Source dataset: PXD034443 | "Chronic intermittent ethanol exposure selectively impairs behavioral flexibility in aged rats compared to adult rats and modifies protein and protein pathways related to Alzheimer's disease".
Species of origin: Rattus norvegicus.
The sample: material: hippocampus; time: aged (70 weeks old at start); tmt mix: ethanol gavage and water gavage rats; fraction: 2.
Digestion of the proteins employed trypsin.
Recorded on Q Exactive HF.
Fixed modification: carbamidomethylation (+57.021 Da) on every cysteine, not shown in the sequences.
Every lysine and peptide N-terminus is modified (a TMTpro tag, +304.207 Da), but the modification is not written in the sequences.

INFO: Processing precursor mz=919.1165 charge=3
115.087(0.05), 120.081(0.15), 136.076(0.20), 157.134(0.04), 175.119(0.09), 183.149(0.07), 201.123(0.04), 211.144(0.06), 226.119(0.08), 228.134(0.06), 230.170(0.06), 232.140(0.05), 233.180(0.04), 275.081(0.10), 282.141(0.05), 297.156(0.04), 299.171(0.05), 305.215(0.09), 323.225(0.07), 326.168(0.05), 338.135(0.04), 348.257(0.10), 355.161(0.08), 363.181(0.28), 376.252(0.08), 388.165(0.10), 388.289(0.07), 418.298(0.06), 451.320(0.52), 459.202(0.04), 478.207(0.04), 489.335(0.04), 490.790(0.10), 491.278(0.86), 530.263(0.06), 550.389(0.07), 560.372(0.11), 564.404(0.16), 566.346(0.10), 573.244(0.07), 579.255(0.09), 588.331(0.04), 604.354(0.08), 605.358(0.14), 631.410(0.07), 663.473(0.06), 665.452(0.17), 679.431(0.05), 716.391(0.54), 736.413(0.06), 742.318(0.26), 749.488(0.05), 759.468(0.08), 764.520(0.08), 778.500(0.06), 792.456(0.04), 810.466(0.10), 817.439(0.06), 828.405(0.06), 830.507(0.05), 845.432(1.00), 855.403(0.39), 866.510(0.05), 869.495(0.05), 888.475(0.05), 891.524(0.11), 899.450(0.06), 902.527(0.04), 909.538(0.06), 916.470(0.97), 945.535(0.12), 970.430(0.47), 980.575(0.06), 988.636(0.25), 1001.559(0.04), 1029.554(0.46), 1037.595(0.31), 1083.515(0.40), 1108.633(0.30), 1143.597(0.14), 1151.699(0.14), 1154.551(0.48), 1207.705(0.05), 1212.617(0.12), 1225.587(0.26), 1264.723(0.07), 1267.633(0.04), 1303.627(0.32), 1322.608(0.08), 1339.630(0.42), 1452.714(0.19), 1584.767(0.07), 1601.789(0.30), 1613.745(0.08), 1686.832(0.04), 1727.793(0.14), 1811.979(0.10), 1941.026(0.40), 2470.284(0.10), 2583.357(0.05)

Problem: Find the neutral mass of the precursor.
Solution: Taking the proton mass 1.00728 off the m/z and then multiplying by 3 gives 2754.328 Da.

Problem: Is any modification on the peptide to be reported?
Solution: The answer is no.

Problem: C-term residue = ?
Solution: That is arginine (R).

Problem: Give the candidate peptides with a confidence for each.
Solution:
#1 ADPQEAINCLNAAIDIYTDMGR	99%

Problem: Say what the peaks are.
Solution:
175.119 y1
232.140 y2
363.181 y3
478.207 y4
579.255 y5
742.318 y6
855.403 y7
970.430 y8
1083.515 y9
1154.551 y10
1225.587 y11
1339.630 y12
1452.714 y13
376.252 b1
491.278 b2
588.331 b3
716.391 b4
845.432 b5
916.470 b6
1029.554 b7
1143.597 b8
1303.627 b9
1601.789 b12
1322.608 y12-17
828.405 b5-17
899.450 b6-17
1584.767 b12-17
348.257 a1
817.439 a5
888.475 a6
1001.559 a7
226.119 internal PQ
228.134 internal IN
275.081 internal NC
299.171 internal AIN
355.161 internal PQE
388.165 internal INC
459.202 internal AINC
136.076 immonium Y
305.215 whole tag

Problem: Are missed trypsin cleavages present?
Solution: The peptide contains none.

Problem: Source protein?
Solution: Beta-soluble NSF attachment protein (Napb, P85969), residues 95 to 116.

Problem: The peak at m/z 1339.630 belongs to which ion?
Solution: Peak m/z 1339.630 -> y12: the last 12 residues (NAAIDIYTDMGR), charge 1+.